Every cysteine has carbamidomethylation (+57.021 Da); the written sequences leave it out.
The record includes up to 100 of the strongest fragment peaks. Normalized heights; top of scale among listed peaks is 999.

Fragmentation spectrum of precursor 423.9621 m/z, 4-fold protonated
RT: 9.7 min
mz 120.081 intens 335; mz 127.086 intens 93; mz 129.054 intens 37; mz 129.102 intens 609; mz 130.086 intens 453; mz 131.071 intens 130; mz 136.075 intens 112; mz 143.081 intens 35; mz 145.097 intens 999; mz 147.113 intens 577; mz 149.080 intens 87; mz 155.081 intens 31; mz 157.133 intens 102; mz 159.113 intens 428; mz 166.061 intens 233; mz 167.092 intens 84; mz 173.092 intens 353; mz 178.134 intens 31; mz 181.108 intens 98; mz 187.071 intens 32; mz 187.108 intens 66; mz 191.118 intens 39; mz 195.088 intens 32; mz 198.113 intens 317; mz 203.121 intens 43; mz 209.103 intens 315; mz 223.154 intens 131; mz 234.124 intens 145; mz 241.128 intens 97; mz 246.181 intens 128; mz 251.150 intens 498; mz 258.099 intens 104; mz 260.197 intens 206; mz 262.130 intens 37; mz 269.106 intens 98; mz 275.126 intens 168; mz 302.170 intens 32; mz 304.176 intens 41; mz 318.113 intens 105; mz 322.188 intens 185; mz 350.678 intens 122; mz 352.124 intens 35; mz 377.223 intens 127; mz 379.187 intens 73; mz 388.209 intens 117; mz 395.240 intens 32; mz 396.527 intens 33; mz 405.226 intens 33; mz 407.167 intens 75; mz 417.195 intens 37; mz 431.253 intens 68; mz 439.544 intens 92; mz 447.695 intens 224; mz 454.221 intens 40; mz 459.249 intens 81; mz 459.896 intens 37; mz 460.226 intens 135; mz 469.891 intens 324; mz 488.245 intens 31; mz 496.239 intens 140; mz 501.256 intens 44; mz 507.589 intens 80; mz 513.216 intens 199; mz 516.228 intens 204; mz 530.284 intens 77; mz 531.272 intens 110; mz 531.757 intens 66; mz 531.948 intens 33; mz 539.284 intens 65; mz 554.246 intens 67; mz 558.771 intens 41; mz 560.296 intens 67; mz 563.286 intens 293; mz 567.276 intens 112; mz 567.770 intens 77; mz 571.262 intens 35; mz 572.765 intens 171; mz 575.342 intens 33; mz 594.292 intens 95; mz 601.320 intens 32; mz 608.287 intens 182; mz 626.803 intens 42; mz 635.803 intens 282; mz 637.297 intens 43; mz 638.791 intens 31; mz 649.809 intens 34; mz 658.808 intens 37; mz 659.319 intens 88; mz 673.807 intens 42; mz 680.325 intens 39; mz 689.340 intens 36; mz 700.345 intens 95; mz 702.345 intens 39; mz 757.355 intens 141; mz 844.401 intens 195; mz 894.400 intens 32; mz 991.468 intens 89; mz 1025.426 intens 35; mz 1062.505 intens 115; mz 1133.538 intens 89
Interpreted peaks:
- y1, 147.113
- y2, 246.181
- y3, 377.223
- y5, 563.286
- y6, 700.345
- y6++, 350.678
- y6+++, 234.124
- y7, 757.355
- y7++, 379.187
- y8, 844.401
- y9, 991.468
- y9++, 496.239
- y10, 1062.505
- y10++, 531.757
- y11, 1133.538
- y11++, 567.276
- y12++, 635.803
- y13+++, 469.891
- y14+++, 507.589
- y15+++, 531.272
- b2, 173.092
- b5, 560.296
- b12++, 594.292
- b12+++, 396.527
- b13++, 658.808
- b13+++, 439.544
- y1-H2O, 129.102
- y1-NH3, 130.086
- y11-NH3++, 558.771
- y12-H2O++, 626.803
- b2-H2O, 155.081
- b4-H2O, 405.226
- b13-H2O++, 649.809
- a2, 145.097
- int AA, 143.081
- int GH-CO, 167.092
- int HA-CO, 181.108
- int GE, 187.071
- int GH, 195.088
- int HA, 209.103
- int LH-CO, 223.154
- int LH, 251.150
- int HH, 275.126
- int GEM, 318.113
- int ALH, 322.188
- int LHH, 388.209
- int ALHH, 459.249
- imm F, 120.081
Matches:
  TALHHAAFSGHGEMVK: 99%
Molecular formula: C74H113N23O21S | Error: -0.5 ppm | Explained intensity: 64% | Bond coverage: 15 of 15 | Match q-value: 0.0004 | Source protein: Serine/threonine-protein phosphatase 6 regulatory ankyrin repeat subunit A (Ankrd28, Q505D1) | Species: Mus musculus

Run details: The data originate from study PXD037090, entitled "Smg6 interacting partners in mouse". Sample from Mus musculus. Experimental condition: material: testis lysate; treatment: immunoprecipitation with anti-SMG7. The proteins were cleaved with trypsin. The instrument in this experiment was LTQ Orbitrap Elite; ions were fragmented by HCD.